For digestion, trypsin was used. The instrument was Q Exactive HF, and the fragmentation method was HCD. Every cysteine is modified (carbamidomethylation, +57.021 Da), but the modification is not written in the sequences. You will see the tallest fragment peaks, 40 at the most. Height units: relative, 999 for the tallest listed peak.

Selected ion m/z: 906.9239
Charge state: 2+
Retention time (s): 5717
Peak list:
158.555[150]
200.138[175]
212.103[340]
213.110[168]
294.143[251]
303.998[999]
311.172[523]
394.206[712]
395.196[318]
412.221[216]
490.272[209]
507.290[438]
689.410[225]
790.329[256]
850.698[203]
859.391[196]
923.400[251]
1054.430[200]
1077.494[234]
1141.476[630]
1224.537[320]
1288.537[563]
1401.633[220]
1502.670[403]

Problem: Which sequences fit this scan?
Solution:
* NPVTIFSMATNEM[Oxidation]WR, 95%

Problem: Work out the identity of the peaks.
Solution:
m/z 923.400: y7
m/z 1054.430: y8
m/z 1141.476: y9
m/z 1288.537: y10
m/z 1401.633: y11
m/z 1502.670: y12
m/z 212.103: b2
m/z 311.172: b3
m/z 412.221: b4
m/z 294.143: b3-NH3
m/z 394.206: b4-H2O
m/z 395.196: b4-NH3
m/z 507.290: b5-H2O